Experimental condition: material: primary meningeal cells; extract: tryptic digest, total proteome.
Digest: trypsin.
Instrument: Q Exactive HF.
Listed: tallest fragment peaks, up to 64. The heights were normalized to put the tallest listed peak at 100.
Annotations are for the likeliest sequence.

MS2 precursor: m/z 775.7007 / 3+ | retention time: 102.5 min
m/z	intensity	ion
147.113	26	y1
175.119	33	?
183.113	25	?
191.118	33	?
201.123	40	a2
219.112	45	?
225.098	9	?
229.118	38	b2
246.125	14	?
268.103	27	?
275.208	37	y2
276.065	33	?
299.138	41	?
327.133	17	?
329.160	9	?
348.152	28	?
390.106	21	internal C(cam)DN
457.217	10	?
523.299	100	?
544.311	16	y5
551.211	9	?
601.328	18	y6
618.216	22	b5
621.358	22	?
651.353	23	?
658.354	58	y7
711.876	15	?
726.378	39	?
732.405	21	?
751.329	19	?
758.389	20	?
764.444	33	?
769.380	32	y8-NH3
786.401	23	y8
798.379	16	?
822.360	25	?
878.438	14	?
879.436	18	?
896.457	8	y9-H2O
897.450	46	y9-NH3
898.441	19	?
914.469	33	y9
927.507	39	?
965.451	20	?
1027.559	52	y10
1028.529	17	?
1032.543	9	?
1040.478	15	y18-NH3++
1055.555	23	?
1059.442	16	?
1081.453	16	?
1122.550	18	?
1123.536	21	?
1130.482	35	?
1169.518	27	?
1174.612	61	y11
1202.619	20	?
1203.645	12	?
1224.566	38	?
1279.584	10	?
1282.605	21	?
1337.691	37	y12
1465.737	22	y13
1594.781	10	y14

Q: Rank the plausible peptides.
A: IDC(cam)DNLEQYFIQQGGGPDKK
Posterior probability: 99%

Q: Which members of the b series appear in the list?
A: b2 and b5.

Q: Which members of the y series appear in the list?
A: y1, y2, y5, y6, y7, y8, y9, y10, y11, y12, y13 and y14.